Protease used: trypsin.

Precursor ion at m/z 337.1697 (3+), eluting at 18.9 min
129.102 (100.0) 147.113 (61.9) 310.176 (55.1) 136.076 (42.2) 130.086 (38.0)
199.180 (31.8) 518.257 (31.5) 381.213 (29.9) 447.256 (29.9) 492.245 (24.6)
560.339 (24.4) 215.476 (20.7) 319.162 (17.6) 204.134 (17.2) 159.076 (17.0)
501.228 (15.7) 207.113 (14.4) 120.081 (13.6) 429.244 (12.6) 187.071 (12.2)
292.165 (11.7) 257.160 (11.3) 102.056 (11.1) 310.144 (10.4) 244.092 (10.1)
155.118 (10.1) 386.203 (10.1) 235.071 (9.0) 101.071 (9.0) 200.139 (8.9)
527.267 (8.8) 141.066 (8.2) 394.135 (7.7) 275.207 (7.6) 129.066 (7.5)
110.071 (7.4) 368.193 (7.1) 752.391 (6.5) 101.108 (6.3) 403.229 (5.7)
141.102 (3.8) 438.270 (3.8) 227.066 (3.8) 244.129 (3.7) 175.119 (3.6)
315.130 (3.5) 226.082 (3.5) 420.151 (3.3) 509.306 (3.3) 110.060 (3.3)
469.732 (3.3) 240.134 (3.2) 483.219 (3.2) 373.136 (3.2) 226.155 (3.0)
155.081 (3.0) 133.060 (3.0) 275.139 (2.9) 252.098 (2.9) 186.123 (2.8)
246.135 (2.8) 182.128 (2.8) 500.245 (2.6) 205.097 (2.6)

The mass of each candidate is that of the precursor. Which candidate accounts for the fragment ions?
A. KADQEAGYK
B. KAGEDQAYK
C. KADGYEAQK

The answer is B. Matched b and y ion counts: 3 for A, 7 for B and 2 for C.

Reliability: confident
Peak annotations:
y1	147.113
y2	310.176
y3	381.213
b2	200.139
b3	257.160
b4	386.203
b5	501.228
y1-H2O	129.102
y1-NH3	130.086
y2-H2O	292.165
y4-NH3	492.245
b2-H2O	182.128
b3-NH3	240.134
b3-H2O^2+	120.081
b4-H2O	368.193
b5-H2O	483.219
a1	101.108
int DQA	315.130
int EDQ	373.136
immonium Q	101.071
immonium E	102.056
immonium Y	136.076